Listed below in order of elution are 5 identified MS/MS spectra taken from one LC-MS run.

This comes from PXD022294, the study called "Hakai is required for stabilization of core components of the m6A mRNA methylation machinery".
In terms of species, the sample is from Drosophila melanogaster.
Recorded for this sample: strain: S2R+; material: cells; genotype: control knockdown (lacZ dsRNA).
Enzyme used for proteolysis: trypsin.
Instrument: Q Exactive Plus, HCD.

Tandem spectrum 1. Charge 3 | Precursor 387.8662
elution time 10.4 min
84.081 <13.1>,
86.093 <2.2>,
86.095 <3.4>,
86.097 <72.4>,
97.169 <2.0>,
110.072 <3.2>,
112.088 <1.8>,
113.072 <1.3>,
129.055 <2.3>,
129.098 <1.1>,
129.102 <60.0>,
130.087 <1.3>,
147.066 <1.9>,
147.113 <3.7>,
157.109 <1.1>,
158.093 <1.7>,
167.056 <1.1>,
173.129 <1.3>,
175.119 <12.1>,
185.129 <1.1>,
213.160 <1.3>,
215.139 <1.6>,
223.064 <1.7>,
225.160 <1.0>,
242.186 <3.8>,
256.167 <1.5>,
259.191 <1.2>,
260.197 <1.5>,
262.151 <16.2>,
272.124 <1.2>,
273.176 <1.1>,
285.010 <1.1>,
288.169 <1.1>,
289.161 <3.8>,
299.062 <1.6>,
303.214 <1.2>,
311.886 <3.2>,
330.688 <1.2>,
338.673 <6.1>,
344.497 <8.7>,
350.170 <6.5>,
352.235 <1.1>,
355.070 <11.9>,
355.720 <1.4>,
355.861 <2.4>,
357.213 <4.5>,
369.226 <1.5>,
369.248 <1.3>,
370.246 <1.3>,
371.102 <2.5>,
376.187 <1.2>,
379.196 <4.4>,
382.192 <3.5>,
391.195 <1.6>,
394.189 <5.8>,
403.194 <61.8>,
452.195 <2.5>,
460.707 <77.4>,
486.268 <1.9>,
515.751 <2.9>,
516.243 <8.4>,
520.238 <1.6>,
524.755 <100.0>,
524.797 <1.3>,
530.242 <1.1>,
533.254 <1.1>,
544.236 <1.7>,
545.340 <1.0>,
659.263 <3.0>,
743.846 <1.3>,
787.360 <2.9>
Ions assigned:
mz,ion
175.12,y1
262.15,y2
391.20,y3
520.24,y4
338.67,y5(2+)
403.19,y6(2+)
460.71,y7(2+)
524.76,y8(2+)
350.17,y8(3+)
242.19,b2
357.21,b3
157.11,y1-H2O
158.09,y1-NH3
394.19,y6-H2O(2+)
452.20,y7-NH3(2+)
515.75,y8-H2O(2+)
516.24,y8-NH3(2+)
225.16,b2-NH3
382.19,parent-NH3(3+)
544.24,EREE internal
84.08,imm(K-NH3)
86.10,imm(L/I)
112.09,imm(R-NH3)
Candidates, best first:
#1 IKDEREESR, probability 99%
Mass error: -1.5 ppm | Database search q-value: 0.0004 | Protein: LD24714p (Prp40, Q9VQK5) | Location: 285-293 | Neutral mass: 1160.577 Da

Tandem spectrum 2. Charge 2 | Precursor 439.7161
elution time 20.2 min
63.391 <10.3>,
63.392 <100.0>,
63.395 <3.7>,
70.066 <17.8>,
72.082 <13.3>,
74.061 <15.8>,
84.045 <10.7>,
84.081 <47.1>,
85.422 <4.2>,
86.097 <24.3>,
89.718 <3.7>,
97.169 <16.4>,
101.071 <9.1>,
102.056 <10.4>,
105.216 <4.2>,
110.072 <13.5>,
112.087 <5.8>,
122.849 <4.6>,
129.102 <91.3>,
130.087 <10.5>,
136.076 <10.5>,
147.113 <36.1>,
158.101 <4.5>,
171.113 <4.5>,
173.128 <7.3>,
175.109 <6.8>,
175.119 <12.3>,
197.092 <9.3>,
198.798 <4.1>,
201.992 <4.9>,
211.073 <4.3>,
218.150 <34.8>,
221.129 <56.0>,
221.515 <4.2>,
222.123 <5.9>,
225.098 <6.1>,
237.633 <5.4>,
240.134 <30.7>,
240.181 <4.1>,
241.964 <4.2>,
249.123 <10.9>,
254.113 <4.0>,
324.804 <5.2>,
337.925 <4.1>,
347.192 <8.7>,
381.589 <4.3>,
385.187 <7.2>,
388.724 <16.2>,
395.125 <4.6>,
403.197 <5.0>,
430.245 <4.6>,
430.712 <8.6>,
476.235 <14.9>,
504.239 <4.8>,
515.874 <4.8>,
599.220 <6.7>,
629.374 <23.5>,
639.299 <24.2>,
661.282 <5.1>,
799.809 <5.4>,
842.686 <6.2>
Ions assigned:
mz,ion
147.11,y1
218.15,y2
347.19,y3
476.24,y4
639.30,y5
240.13,b2
403.20,b3
661.28,b5
129.10,y1-H2O
130.09,y1-NH3
222.12,b2-H2O
385.19,b3-H2O
84.05,a1
430.71,parent-H2O(2+)
84.08,imm(K-NH3)
101.07,imm(Q)
102.06,imm(E)
136.08,imm(Y)
Candidates, best first:
#1 (-17.03)-QKYEEAK, probability 99%
Mass error: -0.6 ppm | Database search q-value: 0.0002 | Protein: non-specific serine/threonine protein kinase (sti, M9PI41) | Location: 567-573 | Neutral mass: 877.418 Da

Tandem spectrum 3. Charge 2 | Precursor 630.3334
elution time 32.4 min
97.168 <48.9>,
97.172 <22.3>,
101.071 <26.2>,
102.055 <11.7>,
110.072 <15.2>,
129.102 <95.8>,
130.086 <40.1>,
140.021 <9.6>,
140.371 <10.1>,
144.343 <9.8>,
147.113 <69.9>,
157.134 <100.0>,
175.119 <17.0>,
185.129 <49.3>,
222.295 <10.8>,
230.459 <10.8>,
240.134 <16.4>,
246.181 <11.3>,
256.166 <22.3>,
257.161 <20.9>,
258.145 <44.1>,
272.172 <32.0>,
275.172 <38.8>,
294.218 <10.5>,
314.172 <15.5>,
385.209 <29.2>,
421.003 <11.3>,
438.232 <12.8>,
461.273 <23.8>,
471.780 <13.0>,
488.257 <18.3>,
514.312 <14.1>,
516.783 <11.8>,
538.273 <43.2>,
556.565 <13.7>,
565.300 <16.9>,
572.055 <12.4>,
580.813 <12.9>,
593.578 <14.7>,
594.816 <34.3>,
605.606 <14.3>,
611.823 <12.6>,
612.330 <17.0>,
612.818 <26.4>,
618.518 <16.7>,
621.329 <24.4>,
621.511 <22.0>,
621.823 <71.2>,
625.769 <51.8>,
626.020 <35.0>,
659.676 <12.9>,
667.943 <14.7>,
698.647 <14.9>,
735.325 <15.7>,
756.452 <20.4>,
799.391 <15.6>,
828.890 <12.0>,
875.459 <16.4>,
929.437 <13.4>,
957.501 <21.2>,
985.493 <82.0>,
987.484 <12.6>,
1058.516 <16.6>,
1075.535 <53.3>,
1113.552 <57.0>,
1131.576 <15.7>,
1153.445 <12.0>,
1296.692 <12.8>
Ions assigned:
mz,ion
147.11,y1
275.17,y2
461.27,y4
875.46,y7
438.23,y7(2+)
1075.54,y9
538.27,y9(2+)
594.82,y10(2+)
185.13,b2
256.17,b3
385.21,b4
799.39,b7
985.49,b9
1113.55,b10
129.10,y1-H2O
130.09,y1-NH3
257.16,y2-H2O
258.15,y2-NH3
987.48,y8-NH3
1058.52,y9-NH3
157.13,a2
957.50,a9
621.33,parent-H2O(2+)
621.82,parent-NH3(2+)
314.17,LAE internal
101.07,imm(Q)
102.06,imm(E)
Candidates, best first:
#1 ALAEERESVQK, probability 99%
Mass error: +0.4 ppm | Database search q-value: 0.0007 | Protein: Spectrin beta chain (beta-Spec, Q00963) | Location: 43-53 | Neutral mass: 1258.652 Da

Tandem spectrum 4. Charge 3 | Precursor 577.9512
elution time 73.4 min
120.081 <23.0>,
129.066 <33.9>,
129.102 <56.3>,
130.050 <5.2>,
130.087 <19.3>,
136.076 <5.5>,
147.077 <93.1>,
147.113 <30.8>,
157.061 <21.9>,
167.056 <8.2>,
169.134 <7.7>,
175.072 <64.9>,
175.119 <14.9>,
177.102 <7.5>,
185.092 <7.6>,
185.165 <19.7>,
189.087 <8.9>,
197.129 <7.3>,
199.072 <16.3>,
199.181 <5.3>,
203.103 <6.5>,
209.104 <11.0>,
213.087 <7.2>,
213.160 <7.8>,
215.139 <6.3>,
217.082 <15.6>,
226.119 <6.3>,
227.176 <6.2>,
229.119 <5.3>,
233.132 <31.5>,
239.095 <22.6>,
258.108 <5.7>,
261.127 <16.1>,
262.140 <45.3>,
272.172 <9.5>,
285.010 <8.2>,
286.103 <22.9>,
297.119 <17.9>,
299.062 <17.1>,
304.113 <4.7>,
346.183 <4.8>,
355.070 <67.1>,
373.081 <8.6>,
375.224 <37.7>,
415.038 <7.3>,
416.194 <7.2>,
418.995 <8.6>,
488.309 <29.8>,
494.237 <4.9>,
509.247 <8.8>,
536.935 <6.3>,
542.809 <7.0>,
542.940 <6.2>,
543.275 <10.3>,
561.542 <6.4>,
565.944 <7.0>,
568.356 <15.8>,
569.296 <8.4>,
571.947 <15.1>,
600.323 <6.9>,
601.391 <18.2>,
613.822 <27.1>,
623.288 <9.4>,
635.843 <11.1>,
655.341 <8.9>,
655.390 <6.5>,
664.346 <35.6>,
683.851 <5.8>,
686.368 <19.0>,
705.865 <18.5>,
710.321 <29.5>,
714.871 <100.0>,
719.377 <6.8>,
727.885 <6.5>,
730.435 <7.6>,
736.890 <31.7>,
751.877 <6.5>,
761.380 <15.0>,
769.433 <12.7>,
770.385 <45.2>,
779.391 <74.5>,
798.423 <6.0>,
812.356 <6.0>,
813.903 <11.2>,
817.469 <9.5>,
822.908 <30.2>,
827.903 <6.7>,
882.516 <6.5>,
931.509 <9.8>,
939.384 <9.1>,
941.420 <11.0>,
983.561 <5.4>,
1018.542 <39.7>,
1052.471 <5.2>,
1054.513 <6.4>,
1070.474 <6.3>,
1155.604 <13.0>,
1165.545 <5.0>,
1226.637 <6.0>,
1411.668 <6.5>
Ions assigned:
mz,ion
147.11,y1
262.14,y2
375.22,y3
488.31,y4
601.39,y5
730.44,y6
817.47,y7
931.51,y8
1018.54,y9
1155.60,y10
1226.64,y11
613.82,y11(2+)
664.35,y12(2+)
714.87,y13(2+)
779.39,y14(2+)
822.91,y15(2+)
175.07,b2
304.11,b3
129.10,y1-H2O
130.09,y1-NH3
569.30,y10-H2O(2+)
655.34,y12-H2O(2+)
705.87,y13-H2O(2+)
770.39,y14-H2O(2+)
813.90,y15-H2O(2+)
157.06,b2-H2O
286.10,b3-H2O
147.08,a2
571.95,parent-H2O(3+)
185.09,TT-H2O internal
189.09,SE-CO internal
199.07,SE-H2O internal
199.18,IL-CO internal
203.10,TT internal
209.10,AH internal
217.08,SE internal
227.18,IL internal
229.12,LD internal
Candidates, best first:
#1 SSETTAHSNSEILLDK, probability 99%
Mass error: -0.3 ppm | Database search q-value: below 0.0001 | Neutral mass: 1730.832 Da
Apparently also in the isolation window: M(+15.99)LTTADTTLNSPAKPR/3 at m/z 578.31, with y1 175.12, b2 261.13, y2 272.17, y5 568.36, y6 655.39, y7 769.43, y8 882.52, y9 983.56, b11 1165.55

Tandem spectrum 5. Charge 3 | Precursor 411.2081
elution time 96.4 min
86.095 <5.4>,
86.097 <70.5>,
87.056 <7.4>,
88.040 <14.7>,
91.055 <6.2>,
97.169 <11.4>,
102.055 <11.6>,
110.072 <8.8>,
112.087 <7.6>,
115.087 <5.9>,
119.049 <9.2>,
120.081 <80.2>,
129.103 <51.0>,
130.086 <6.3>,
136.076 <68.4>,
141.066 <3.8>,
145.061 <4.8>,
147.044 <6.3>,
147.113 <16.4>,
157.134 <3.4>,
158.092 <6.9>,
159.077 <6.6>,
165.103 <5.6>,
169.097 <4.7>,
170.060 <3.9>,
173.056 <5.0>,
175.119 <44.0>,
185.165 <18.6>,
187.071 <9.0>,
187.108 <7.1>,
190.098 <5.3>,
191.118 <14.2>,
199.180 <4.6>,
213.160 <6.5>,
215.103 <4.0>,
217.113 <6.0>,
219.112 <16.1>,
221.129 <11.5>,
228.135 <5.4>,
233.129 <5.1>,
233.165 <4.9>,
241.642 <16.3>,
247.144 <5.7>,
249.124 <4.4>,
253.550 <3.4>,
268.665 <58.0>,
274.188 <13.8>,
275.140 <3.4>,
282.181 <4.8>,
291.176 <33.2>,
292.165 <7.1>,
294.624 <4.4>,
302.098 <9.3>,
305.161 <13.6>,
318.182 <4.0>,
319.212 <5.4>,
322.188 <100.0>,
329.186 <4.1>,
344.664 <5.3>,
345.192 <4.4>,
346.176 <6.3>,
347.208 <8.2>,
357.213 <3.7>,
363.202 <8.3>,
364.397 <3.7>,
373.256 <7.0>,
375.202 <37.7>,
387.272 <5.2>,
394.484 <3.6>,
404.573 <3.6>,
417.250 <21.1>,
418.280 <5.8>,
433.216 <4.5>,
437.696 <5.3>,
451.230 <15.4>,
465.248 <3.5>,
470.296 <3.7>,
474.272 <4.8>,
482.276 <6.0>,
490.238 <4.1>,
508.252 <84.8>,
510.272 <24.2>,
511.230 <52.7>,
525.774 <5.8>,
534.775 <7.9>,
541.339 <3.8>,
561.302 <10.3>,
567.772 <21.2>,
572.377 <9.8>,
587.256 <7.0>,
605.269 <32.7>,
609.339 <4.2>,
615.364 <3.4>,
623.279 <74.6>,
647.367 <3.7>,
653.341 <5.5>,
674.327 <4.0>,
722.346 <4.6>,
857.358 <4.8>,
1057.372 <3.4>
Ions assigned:
mz,ion
175.12,y1
322.19,y2
451.23,y3
508.25,y4
623.28,y5
722.35,y6
534.78,y9(2+)
292.17,b2
363.20,b3
510.27,b4
609.34,b5
158.09,y1-NH3
305.16,y2-NH3
433.22,y3-H2O
217.11,y3-H2O(2+)
490.24,y4-H2O
605.27,y5-H2O
525.77,y9-H2O(2+)
275.14,b2-NH3
345.19,b3-H2O
346.18,b3-NH3
482.28,a4
145.06,DG-CO internal
159.08,GE-CO internal
173.06,DG internal
187.07,GE internal
187.11,VD-CO internal
191.12,AF-CO internal
215.10,VD internal
219.11,AF internal
247.14,FV internal
302.10,DGE internal
318.18,AFV internal
347.21,KAF internal
88.04,imm(D)
102.06,imm(E)
112.09,imm(R-NH3)
120.08,imm(F)
136.08,imm(Y)
Candidates, best first:
#1 YKAFVDGEFR, probability 99%
Mass error: -0.7 ppm | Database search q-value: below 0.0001 | Protein: Lysophospholipid acyltransferase 5 (nes, Q9VVX5) | Location: 196-205 | Neutral mass: 1230.602 Da